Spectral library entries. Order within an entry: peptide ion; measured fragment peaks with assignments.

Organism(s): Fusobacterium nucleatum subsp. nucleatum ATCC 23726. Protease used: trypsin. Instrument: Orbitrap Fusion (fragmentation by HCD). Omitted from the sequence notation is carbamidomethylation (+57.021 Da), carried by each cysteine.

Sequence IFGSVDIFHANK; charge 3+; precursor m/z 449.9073
peak 977.495 8
peak 943.499 3 <y8>
peak 880.442 8
peak 844.432 15 <y7>
peak 832.480 3
peak 828.448 5
peak 827.408 4 <y7-17>
peak 767.358 27
peak 757.413 4
peak 749.348 3
peak 729.407 8 <y6>
peak 716.362 5
peak 698.327 3
peak 686.374 5
peak 658.426 3
peak 621.253 5
peak 620.290 10
peak 619.311 3 <b6>
peak 616.322 15 <y5>
peak 584.284 11
peak 556.289 3
peak 539.305 5
peak 513.247 11 <internal-DIFH>
peak 506.226 6
peak 492.195 14
peak 489.251 7
peak 488.218 3
peak 485.251 6
peak 474.184 5
peak 470.216 3 <internal-FHAN>
peak 469.253 20 <y4>
peak 452.228 5 <y4-17>
peak 411.225 4
peak 398.219 6 <internal-IFH>
peak 391.198 3 <internal-FGSV>
peak 377.168 5
peak 359.157 10 <internal-GSVD>
peak 358.214 4
peak 356.172 11 <internal-FHA>
peak 332.194 14 <y3>
peak 327.204 3
peak 323.147 3 <internal-HAN>
peak 312.156 7
peak 305.136 3
peak 302.135 5 <internal-SVD>
peak 298.177 3
peak 293.114 3
peak 292.130 7 <internal-FGS>
peak 285.135 16
peak 284.162 3
peak 276.171 8
peak 274.120 7 <internal-FGS-18>
peak 268.109 3
peak 262.140 14
peak 261.157 13 <b2>
peak 261.091 8
peak 260.198 3
peak 257.140 5
peak 244.130 9 <y2-17>
peak 243.134 3
peak 235.108 3
peak 233.165 28 <a2>
peak 233.096 11
peak 229.119 10
peak 226.119 15
peak 216.135 4
peak 215.139 20
peak 215.103 5
peak 213.160 4
peak 211.145 11
peak 209.104 11
peak 209.093 4
peak 207.113 6
peak 205.098 14
peak 201.124 18
peak 199.181 5
peak 198.124 4
peak 197.129 6
peak 188.074 8
peak 187.144 7
peak 187.108 7
peak 185.165 12
peak 185.092 3
peak 183.150 28
peak 181.109 3
peak 181.098 6
peak 177.102 7
peak 175.119 6
peak 173.452 11
peak 173.129 8
peak 159.113 15
peak 147.113 18 <y1>
peak 145.061 7
peak 143.118 3
peak 143.082 4
peak 141.102 5
peak 136.076 24
peak 130.087 15 <y1-17>
peak 129.102 39 <y1-18>
peak 120.081 100 <imm F>
Conf.: confident

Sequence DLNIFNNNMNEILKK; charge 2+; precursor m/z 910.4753
peak 1477.781 10 <y12>
peak 1364.702 27 <y11>
peak 1347.676 9 <y11-17>
peak 1321.692 12
peak 1217.634 16 <y10>
peak 1158.628 10
peak 1120.582 9
peak 1103.587 13 <y9>
peak 1045.549 14
peak 989.545 17 <y8>
peak 974.517 16
peak 891.439 15
peak 874.412 9
peak 786.393 15
peak 763.344 12
peak 745.333 31
peak 744.464 10 <y6>
peak 740.389 9
peak 735.348 15
peak 718.330 12
peak 705.359 33
peak 664.275 30
peak 648.337 23
peak 646.264 65
peak 636.279 23
peak 629.253 13
peak 628.253 13
peak 619.258 13
peak 618.270 16
peak 601.244 13
peak 571.268 8
peak 562.231 12
peak 561.305 46
peak 559.252 11
peak 541.242 17
peak 535.230 11
peak 517.219 27
peak 507.236 27
peak 501.378 12 <y4>
peak 499.197 8
peak 489.225 16
peak 481.279 10
peak 460.185 42
peak 456.246 13 <b4>
peak 442.174 24
peak 432.190 9
peak 428.252 9 <a4>
peak 415.199 15
peak 415.164 9
peak 411.225 8
peak 403.162 17
peak 400.184 14
peak 388.293 13 <y3>
peak 385.152 9
peak 375.225 38
peak 373.152 11
peak 357.214 72
peak 357.177 11 <internal-NEI>
peak 349.152 21
peak 343.162 100 <b3>
peak 331.141 28
peak 325.151 8 <b3-18>
peak 321.157 11
peak 316.130 53
peak 313.130 25
peak 304.130 12
peak 299.103 12
peak 275.208 14 <y2>
peak 274.119 27
peak 262.119 18
peak 260.108 8
peak 256.109 12
peak 246.182 62
peak 246.124 10
peak 244.093 10
peak 242.187 10
peak 235.108 8
peak 233.166 16
peak 230.078 15
peak 229.119 68 <b2>
peak 228.135 29
peak 226.119 9
peak 215.139 8
peak 213.160 8
peak 205.098 21
peak 201.124 90 <a2>
peak 200.140 47
peak 199.181 9
peak 197.129 8
peak 187.072 8
peak 183.113 16
peak 177.103 15
peak 175.119 17
peak 173.453 19
peak 159.092 49
peak 149.188 11
peak 149.180 19
peak 149.170 24
peak 149.161 13
peak 147.113 39 <y1>
Conf.: confident